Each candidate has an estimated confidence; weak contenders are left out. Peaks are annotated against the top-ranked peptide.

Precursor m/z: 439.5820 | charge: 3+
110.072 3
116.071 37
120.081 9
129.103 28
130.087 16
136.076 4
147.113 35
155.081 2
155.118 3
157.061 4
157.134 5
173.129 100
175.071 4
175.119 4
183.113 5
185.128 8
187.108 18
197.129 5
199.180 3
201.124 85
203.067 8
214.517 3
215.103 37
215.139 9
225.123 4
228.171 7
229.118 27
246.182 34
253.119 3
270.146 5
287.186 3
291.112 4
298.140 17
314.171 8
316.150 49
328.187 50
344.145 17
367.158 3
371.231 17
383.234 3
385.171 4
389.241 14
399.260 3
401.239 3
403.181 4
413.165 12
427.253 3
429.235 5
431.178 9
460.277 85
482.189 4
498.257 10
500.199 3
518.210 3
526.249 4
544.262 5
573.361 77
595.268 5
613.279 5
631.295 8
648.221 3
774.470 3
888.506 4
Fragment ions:
147.113: y1 +K
246.182: y2 +V
389.241: y3 +E(me)
460.277: y4 +A
573.361: y5 +I
287.186: y5²⁺
888.506: y8 +DSI
201.124: b2 +SL
316.150: b3 +D
429.235: b4 +L
544.262: b5 +D
631.295: b6 +S
129.103: y1-H2O
130.087: y1-NH3
228.171: y2-H2O
371.231: y3-H2O
183.113: b2-H2O
298.140: b3-H2O
526.249: b5-H2O
613.279: b6-H2O
173.129: a2
401.239: a4
157.134: int(IA-CO)
175.071: int(DS-CO)
185.128: int(IA)
187.108: int(AE(me)-CO)
203.067: int(DS)
215.103: int(AE(me))
229.118: int(LD)
314.171: int(AE(me)V)
328.187: int(IAE(me))
344.145: int(DLD)
427.253: int(IAE(me)V)
431.178: int(DLDS)
Peptide call: SLDLDSIIAE(me)VK
Probability: 90%
Other contenders: -
Mods: methylation on E10
Molecular formula: C58H101N13O21
Error: +0.5 ppm
Matched intensity: 83%
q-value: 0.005
Order not shown by the fragments: S1-L2

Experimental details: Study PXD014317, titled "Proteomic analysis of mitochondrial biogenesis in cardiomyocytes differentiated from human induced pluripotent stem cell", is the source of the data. Organisms in this study: Homo sapiens and Mus musculus. Conditions of this sample: material: iPSC-derived cardiomyocytes; time: day 12 of differentiation; extract: mitochondria-enriched protein extract. Enzymatic digestion was performed using trypsin. Run on Q Exactive.